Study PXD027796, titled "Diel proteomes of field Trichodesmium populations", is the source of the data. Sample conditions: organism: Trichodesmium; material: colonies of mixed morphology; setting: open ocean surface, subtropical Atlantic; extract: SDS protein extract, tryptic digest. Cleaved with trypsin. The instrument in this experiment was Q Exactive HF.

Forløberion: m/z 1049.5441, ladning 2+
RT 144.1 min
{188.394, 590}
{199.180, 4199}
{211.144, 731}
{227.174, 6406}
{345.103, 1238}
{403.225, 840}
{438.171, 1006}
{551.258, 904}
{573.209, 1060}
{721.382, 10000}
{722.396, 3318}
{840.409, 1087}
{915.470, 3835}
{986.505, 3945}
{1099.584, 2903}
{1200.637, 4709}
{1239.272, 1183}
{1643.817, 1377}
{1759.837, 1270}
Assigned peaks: 721.38 = y6, 915.47 = y8 +GH, 986.51 = y9 +A, 1099.58 = y10 +I, 1200.64 = y11 +T, 1643.82 = y15, 227.17 = b2 +LL, 199.18 = a2, 345.10 = int(DDN)
Proposed peptide: LLIDDNDVTIAGHPSNYLK - 0.90
PTMs: none; Elemental formula: C93H148N24O31; Precursor error: -0.3 ppm; Intensity explained: 76%; Backbone bonds with an ion: 7 of 18; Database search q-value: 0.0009; Neutral mass: 2097.074 Da